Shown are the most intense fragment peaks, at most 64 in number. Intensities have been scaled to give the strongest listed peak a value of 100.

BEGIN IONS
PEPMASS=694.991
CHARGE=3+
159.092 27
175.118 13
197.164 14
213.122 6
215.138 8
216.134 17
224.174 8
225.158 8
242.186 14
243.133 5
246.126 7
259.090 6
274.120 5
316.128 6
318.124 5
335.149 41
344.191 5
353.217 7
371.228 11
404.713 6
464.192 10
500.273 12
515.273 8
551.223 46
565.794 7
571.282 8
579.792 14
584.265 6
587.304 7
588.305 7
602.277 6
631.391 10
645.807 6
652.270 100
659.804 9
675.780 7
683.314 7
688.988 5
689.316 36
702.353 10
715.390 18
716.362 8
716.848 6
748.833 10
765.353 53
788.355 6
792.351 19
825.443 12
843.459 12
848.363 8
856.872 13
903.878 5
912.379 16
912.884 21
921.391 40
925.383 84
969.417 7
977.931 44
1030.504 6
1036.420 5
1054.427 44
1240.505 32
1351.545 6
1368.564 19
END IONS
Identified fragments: 159.092 -> imm. W | 175.118 -> y(1) | 215.138 -> internal LT | 216.134 -> internal SK | 224.174 -> b(2)-H2O | 225.158 -> b(2)-NH3 | 242.186 -> b(2) | 243.133 -> internal LE | 246.126 -> internal C[+57.0215]L-CO | 259.090 -> internal EE | 274.120 -> internal C[+57.0215]L | 316.128 -> internal WE | 318.124 -> y(2)-NH3 | 335.149 -> y(2) | 344.191 -> internal SKQ | 353.217 -> b(3)-H2O | 371.228 -> b(3) | 464.192 -> y(3) | 500.273 -> b(4) | 515.273 -> b(8)++ | 551.223 -> y(4) | 571.282 -> b(9)-NH3++ | 579.792 -> b(9)++ | 587.304 -> b(5) | 652.270 -> y(5) | 659.804 -> b(10)++ | 675.780 -> y(10)-H2O++ | 688.988 -> prec-H2O+++ | 689.316 -> prec-NH3+++ | 715.390 -> b(6) | 748.833 -> y(11)++ | 765.353 -> y(6) | 792.351 -> y(12)++ | 825.443 -> b(7)-H2O | 843.459 -> b(7) | 848.363 -> y(13)-NH3++ | 856.872 -> y(13)++ | 912.379 -> y(14)-H2O++ | 912.884 -> y(14)-NH3++ | 921.391 -> y(14)++ | 925.383 -> y(7) | 969.417 -> y(15)-NH3++ | 977.931 -> y(15)++ | 1036.420 -> y(8)-H2O | 1054.427 -> y(8) | 1240.505 -> y(9) | 1351.545 -> y(10)-NH3 | 1368.564 -> y(10)
Likeliest peptide: KLEESKQWEC[+57.0215]LTSEC[+57.0215]R (confidence 0.99)
Formula: C86H139N25O31S2
Theoretical neutral mass: 2081.9510 Da
Matched intensity: 89%
Protein: Proteasome adapter and scaffold protein ECM29 (ECPAS, Q5VYK3)
Position in protein: 1797-1812
Organism: Homo sapiens
Measured neutral mass: 2081.951 Da

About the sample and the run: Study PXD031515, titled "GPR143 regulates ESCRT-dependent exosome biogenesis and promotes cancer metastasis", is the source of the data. Organism: Homo sapiens. Run on Q Exactive.